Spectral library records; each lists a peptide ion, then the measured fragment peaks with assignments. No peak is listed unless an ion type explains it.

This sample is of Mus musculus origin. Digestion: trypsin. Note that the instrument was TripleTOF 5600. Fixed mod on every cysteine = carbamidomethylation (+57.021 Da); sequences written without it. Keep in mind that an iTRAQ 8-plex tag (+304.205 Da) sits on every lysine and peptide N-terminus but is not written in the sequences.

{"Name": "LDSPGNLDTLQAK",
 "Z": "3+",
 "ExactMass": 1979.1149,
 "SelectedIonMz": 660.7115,
 "mz_values": [229.12,242.15,269.13,305.22,317.20,390.30,418.30,451.32,490.29,522.35,533.33,592.37,602.34,620.36,633.39,650.41,756.42,763.50,774.42,864.56,870.47,871.45,888.47,973.56,979.59,1001.55,1116.59,1199.62,1200.61,1217.61],
 "intensity_values": [6.4,7.1,17.8,18.5,8.0,7.3,45.5,43.0,4.4,50.4,100.0,4.6,26.5,59.1,19.7,10.4,5.2,5.7,8.3,4.9,4.4,4.0,60.0,5.5,5.2,8.5,7.0,11.1,4.4,5.5],
 "label": ["int(LD)","int(LQ)","int(PGN)","whole tag","y3-NH3²⁺","a1","b1","y1","y6²⁺","y2","b2","a3","b3-H2O","b3","y3-NH3","y3","b5-H2O","y4","b5","y5","b6-H2O","b6-NH3","b6","a7","y6","b7","b8","b9-H2O","b9-NH3","b9"]}
Assignment confidence: very strong

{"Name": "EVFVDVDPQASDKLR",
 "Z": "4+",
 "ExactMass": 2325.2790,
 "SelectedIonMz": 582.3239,
 "mz_values": [158.09,175.12,288.21,305.21,330.13,434.25,497.30,505.32,533.32,652.39,667.37,680.39,720.49,779.45,894.48,922.56,993.59,1121.66,1218.70],
 "intensity_values": [7.8,32.3,8.5,16.4,6.4,100.0,8.3,17.9,73.3,10.7,9.3,43.1,12.3,8.0,14.2,17.1,20.0,10.4,11.4],
 "label": ["y1-NH3","y1","y2","whole tag","int(DVD)","b1","y6²⁺","a2","b2","a3","y9²⁺","b3","y3","b4","b5","y5","y6","y7","y8"]}
Assignment confidence: very strong

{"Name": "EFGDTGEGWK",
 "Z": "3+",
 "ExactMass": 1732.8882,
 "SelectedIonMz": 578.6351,
 "mz_values": [159.09,305.21,310.69,434.25,451.31,491.27,581.32,610.35,638.36,694.41,753.36,854.40,911.45],
 "intensity_values": [43.0,37.9,6.0,52.9,100.0,15.0,15.6,9.6,17.4,20.5,19.3,7.8,11.4],
 "label": ["W immonium","whole tag","y2-NH3²⁺","b1","y1","y6²⁺","b2","a3","b3","y3","b4","b5","b6"]}
Assignment confidence: very strong

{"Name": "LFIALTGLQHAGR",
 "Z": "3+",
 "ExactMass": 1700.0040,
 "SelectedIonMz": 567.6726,
 "mz_values": [110.07,143.12,171.11,175.12,209.10,232.14,242.15,261.16,303.18,390.30,394.19,418.30,420.23,423.21,440.24,537.38,551.26,565.36,650.46,678.45,681.38,721.50,738.40,749.49,822.42,839.44,862.57,935.50,952.54,1006.54,1023.57],
 "intensity_values": [19.2,6.8,4.9,16.6,13.1,7.6,4.2,3.4,15.7,13.1,3.9,80.0,4.9,5.1,24.6,14.2,9.7,100.0,7.2,29.8,8.0,3.4,36.2,23.9,6.9,41.3,6.7,3.4,15.3,3.9,14.5],
 "label": ["H immonium","int(GL-CO)","int(GL)","y1","int(HA)","y2","int(LQ)","int(FI)","y3","a1","int(QHAG)","b1","y8²⁺","y4-NH3","y4","a2","y5-NH3","b2","a3","b3","y6","a4","y7","b4","y8-NH3","y8","b5","y9-NH3","y9","y10-NH3","y10"]}
Assignment confidence: very strong

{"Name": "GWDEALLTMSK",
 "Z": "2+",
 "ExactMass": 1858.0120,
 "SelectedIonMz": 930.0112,
 "mz_values": [305.21,362.24,451.32,538.35,548.32,663.34,669.38,770.43,792.39,863.43,883.53,921.50,976.49,1089.57,1172.64,1190.63],
 "intensity_values": [22.2,33.4,47.5,32.3,39.0,100.0,88.9,44.5,68.1,66.7,33.5,46.0,55.6,83.3,36.4,51.5],
 "label": ["whole tag","b1","y1","y2","b2","b3","y3","y4","b4","b5","y5","parent-NH3²⁺","b6","b7","b8-H2O","b8"]}
Assignment confidence: very strong

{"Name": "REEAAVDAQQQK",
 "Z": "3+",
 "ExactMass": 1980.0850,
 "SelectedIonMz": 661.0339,
 "mz_values": [305.21,395.72,451.32,461.31,480.77,562.35,579.37,590.35,655.37,690.41,691.40,702.37,707.44,719.40,773.40,790.44,818.46,835.48,844.44,861.48,932.55,943.50,960.54,1058.53,1075.57,1146.61,1274.66],
 "intensity_values": [9.5,15.5,59.7,17.8,15.5,40.5,28.8,11.1,13.3,13.3,11.1,24.9,16.2,9.4,33.2,26.5,20.1,9.9,19.9,42.0,11.7,8.9,12.2,11.1,100.0,41.1,17.7],
 "label": ["whole tag","b4²⁺","y1","b1","b6²⁺","a2","y2","b2","parent-NH3³⁺","y3-NH3","a3","b3-NH3","y3","b3","b4-NH3","b4","y4-NH3","y4","b5-NH3","b5","a6","b6-NH3","b6","b7-NH3","b7","b8","b9"]}
Assignment confidence: very strong